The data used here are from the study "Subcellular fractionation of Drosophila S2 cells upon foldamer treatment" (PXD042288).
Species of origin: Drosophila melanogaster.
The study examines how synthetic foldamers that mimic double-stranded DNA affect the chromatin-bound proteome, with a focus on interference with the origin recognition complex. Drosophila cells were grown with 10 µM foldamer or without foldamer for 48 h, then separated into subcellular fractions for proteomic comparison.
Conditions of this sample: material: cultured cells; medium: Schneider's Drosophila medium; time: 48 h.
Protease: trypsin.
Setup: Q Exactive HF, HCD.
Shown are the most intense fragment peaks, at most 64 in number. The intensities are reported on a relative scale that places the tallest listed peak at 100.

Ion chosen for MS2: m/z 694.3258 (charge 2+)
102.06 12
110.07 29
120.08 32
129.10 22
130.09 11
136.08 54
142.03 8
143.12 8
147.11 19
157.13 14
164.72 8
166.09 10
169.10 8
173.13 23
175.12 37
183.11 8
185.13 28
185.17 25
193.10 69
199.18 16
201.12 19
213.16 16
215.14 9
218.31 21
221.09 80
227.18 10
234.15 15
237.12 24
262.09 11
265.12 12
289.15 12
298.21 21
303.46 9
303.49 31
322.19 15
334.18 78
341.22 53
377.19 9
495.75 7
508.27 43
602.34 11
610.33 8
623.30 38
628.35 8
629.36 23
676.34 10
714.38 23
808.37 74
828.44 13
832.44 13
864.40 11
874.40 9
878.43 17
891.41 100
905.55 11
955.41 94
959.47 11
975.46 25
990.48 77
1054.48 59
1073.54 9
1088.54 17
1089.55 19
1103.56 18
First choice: GYLVM[Oxidation]NADWFR
Match confidence: 0.99
Modifications: oxidation on M5
Matched intensity: 56%
Backbone bonds with an ion: 8 of 10
Protein's organism: Drosophila melanogaster
Measured neutral mass: 1386.637 Da
Order taken from the database: G1-Y2, N6-A7
Interpreted peaks: 120.08 = imm. F, 136.08 = imm. Y, 175.12 = y1, 185.17 = int(LV-CO), 193.10 = a2, 213.16 = int(LV), 221.09 = b2, 262.09 = int(M[Oxidation]N), 322.19 = y2, 334.18 = b3, 508.27 = y3, 623.30 = y4, 808.37 = y6, 891.41 = y7-CH4SO, 955.41 = y7, 990.48 = y8-CH4SO, 1054.48 = y8, 1103.56 = y9-CH4SO